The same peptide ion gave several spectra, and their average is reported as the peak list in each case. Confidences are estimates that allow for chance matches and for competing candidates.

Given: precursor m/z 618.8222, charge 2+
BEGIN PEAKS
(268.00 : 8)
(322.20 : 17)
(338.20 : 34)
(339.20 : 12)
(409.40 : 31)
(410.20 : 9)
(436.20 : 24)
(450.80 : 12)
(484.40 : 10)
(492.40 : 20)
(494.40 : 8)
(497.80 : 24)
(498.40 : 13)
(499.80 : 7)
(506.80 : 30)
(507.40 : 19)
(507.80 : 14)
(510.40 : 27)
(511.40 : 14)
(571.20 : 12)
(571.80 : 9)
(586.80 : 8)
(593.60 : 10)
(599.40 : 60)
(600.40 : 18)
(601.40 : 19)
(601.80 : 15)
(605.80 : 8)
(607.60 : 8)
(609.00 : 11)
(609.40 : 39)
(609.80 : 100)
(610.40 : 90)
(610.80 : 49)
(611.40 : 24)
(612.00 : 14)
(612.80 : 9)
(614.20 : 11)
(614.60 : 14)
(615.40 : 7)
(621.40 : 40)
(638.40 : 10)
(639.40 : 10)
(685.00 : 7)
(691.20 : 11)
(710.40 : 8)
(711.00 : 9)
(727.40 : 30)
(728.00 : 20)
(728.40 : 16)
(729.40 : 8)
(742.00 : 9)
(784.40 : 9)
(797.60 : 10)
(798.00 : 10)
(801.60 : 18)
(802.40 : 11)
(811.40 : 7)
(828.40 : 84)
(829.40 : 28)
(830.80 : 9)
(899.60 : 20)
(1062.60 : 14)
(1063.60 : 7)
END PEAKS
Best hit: Q[Gln->pyro-Glu]ILATQYNFR (firm, 99%)
PTMs: cyclisation to pyroglutamate on Q1; Molecular formula: C57H85N15O16; Calculated mass: 1235.6299 Da; Matched intensity: 52%; Cleavages seen: 8 of 9; Order not shown by the fragments: Q1-I2
Peak assignments:
322.20,y2
436.20,y3
599.40,y4
727.40,y5
828.40,y6
899.60,y7
506.80,y8++
338.20,b3
409.40,b4
510.40,b5
638.40,b6
801.60,b7
1062.60,b9
710.40,y5-NH3
811.40,y6-NH3
492.40,b5-H2O
621.40,b6-NH3
784.40,b7-NH3
609.80,precursor-H2O++
410.20,b4 iso1
600.40,y4 iso1
802.40,b7 iso1
829.40,y6 iso1
1063.60,b9 iso1

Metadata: Organism of origin: Danio rerio. The peptide ions were fragmented by CID. Fragment masses are of low resolution, good to about 0.5 m/z.